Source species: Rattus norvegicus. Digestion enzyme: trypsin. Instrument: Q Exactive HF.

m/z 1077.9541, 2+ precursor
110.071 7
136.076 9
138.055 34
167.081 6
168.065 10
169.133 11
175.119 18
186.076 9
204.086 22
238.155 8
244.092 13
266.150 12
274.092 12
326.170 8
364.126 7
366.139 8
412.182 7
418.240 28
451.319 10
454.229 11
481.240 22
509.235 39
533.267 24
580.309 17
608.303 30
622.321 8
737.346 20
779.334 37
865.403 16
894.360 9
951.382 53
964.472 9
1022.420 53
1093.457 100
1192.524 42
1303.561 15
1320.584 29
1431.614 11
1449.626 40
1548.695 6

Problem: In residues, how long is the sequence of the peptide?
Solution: It has 21 residues.

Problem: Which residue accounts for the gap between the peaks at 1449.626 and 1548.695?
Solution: The spacing of 99.069 matches valine (V), whose residue mass is 99.068.

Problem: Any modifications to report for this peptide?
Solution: Yes, record acetylation on the N-terminus and phosphorylation on S5.

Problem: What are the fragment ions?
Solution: [(175.119, "y1+"), (244.092, "b3+"), (326.170, "int PVE"), (364.126, "int VS[Phospho]P"), (412.182, "b5-H3PO4+"), (418.240, "y4+"), (454.229, "int PVEQ"), (509.235, "b6-H3PO4+"), (533.267, "y5+"), (608.303, "b7-H3PO4+"), (737.346, "b8-H3PO4+"), (779.334, "y7+"), (865.403, "b9-H3PO4+"), (894.360, "y8+"), (951.382, "y9+"), (964.472, "b10-H3PO4+"), (1022.420, "y10+"), (1093.457, "y11+"), (1192.524, "y12+"), (1303.561, "y13-NH3+"), (1320.584, "y13+"), (1431.614, "y14-H2O+"), (1449.626, "y14+"), (1548.695, "y15+")]

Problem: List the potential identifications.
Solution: [Acetyl]-SGGVS[Phospho]PVEQVAAGDMDDTAAR (0.99)

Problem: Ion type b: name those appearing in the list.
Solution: b3.

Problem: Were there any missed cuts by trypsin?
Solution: The peptide contains none.